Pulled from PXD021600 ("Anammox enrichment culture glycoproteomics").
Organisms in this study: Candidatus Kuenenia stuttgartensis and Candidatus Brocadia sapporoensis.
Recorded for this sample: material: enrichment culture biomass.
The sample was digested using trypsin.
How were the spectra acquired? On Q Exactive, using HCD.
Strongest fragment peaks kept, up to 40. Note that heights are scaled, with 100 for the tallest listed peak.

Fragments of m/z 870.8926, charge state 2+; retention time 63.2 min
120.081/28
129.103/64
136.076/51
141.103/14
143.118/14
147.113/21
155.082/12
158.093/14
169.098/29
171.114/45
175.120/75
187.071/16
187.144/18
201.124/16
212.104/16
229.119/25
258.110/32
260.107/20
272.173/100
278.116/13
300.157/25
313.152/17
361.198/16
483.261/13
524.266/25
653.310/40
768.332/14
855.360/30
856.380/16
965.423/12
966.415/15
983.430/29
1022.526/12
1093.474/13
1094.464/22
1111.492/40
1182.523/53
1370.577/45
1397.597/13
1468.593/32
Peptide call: LGEAGMAQQSDEYWR
P(correct): 0.99
Also possible: -
Chemical formula: C74H109N21O26S | Calculated monoisotopic mass: 1739.7573 Da | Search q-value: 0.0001 | Observed mass: 1739.771 Da
Ions assigned:
136.076	imm(Y)
143.118	a(2)
158.093	y(1)-NH3
171.114	b(2)
175.120	y(1)
187.071	int(GE)
258.110	int(GEA)
260.107	int(AGM)
300.157	b(3)
361.198	y(2)
524.266	y(3)
653.310	y(4)
768.332	y(5)
855.360	y(6)
965.423	y(7)-H2O
983.430	y(7)
1093.474	y(8)-H2O
1094.464	y(8)-NH3
1111.492	y(8)
1182.523	y(9)
1370.577	y(11)